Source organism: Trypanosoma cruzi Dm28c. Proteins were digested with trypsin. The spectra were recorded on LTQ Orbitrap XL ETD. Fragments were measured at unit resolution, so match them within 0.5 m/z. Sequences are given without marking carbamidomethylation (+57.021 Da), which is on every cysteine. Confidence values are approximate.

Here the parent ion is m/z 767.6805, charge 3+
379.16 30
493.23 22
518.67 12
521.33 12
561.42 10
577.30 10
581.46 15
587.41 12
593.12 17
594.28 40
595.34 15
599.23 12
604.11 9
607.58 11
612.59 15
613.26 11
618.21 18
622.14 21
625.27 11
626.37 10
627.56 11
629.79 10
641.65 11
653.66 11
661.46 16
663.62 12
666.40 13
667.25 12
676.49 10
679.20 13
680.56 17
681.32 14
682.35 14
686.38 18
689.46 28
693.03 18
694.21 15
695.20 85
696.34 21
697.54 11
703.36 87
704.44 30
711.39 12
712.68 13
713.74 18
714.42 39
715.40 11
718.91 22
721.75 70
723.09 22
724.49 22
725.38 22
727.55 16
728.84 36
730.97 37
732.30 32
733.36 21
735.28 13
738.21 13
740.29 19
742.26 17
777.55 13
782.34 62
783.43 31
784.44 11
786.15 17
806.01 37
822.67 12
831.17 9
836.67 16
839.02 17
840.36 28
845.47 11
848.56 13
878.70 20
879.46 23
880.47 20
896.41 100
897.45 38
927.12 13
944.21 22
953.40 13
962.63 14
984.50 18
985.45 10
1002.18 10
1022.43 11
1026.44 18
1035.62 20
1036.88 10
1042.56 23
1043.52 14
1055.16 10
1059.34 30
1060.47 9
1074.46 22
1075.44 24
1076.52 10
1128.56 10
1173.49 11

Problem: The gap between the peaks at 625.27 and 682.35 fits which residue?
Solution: The spacing of 57.08 matches glycine (G), whose residue mass is 57.02.

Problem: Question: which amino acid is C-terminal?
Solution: Arginine (R).

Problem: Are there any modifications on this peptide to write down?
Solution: The answer is no.

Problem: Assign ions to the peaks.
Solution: {"379.16": "y_3", "493.23": "y_4", "594.28": "y_5", "695.20": "y_6", "782.34": "y_7", "896.41": "y_8", "1173.49": "y_10", "839.02": "y_17²⁺", "625.27": "b_5", "682.35": "b_6", "840.36": "b_8", "984.50": "b_10", "521.33": "b_11²⁺", "1128.56": "b_12", "703.36": "b_14²⁺", "1035.62": "b_20²⁺", "735.28": "b_7-H2O", "595.34": "y_5 iso1", "696.34": "y_6 iso1", "783.43": "y_7 iso1", "897.45": "y_8 iso1", "985.45": "b_10 iso1"}

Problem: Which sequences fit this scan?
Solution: FRGYTGASSGGSNYNSTTNFGR
Assignment confidence: 99%
Could also be: none in contention

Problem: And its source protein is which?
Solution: RNA-binding protein (TCDM_03380, V5BNY3), residues 134 to 155.

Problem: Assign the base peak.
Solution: The peak at m/z 896.41 comes from y_8, that is, the last 8 residues (NSTTNFGR), charge 1+.